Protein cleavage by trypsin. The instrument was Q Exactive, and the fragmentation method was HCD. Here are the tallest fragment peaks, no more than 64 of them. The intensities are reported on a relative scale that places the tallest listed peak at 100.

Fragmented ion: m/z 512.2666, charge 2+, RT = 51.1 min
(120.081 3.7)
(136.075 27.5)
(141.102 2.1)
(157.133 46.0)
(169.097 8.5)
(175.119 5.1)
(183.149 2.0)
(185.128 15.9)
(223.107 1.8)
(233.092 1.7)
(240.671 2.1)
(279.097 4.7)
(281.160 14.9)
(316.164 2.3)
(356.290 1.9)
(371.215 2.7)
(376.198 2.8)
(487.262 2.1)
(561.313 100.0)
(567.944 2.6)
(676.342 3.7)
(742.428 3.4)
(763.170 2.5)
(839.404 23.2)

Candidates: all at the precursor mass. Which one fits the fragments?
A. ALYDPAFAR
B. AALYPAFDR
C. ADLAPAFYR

Option A.

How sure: high, 99%
Labelled peaks:
Imm-F	120.081
Imm-Y	136.075
int. PA-28	141.102
a2	157.133
int. PA	169.097
y1	175.119
b2	185.128
int. YD	279.097
y5^2	281.160
int. PAF	316.164
y3-17	376.198
y5	561.313
y6	676.342
y7	839.404